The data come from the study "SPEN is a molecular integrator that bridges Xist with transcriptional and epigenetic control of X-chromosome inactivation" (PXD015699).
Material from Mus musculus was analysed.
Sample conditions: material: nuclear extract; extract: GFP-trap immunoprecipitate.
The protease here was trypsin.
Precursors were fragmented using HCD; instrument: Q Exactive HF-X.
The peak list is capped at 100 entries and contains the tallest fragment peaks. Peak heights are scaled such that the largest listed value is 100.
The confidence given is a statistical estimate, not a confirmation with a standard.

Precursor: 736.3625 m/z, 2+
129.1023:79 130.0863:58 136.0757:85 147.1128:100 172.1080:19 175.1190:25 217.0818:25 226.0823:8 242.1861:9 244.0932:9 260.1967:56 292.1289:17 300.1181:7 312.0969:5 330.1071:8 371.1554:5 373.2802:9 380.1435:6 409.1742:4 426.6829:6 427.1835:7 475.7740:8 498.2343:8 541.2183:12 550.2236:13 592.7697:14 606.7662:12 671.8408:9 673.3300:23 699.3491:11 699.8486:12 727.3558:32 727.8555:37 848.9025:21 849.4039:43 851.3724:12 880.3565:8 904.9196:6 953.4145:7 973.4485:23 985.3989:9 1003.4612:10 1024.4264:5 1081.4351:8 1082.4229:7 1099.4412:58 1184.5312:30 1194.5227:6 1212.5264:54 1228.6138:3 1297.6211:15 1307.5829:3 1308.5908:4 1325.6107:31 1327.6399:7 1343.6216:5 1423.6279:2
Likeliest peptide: ENYDRGYSNLLK (confidence 0.99)
Mods: none
Calculated monoisotopic mass: 1470.7103 Da
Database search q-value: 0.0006
From protein: Probable ATP-dependent RNA helicase DDX5 (Ddx5, Q61656)
Position in protein: 512-523
Fragment ions: {"147.1128": "y1", "136.0757": "imm(Y)", "129.1023": "y1-H2O", "130.0863": "y1-NH3", "1099.4412": "b9", "260.1967": "y2", "1212.5264": "b10", "727.8555": "parent-NH3 2+", "727.3558": "parent-H2O 2+", "1325.6107": "b11", "1184.5312": "a10", "1297.6211": "a11", "550.2236": "b9 2+", "541.2183": "b9-H2O 2+", "606.7662": "b10 2+", "671.8408": "y11 2+", "244.0932": "b2", "242.1861": "y2-H2O", "985.3989": "b8", "373.2802": "y3", "475.7740": "y8 2+", "1081.4351": "b9-H2O", "226.0823": "b2-H2O", "880.3565": "b7-H2O", "1082.4229": "b9-NH3", "1194.5227": "b10-H2O", "1308.5908": "b11-NH3"}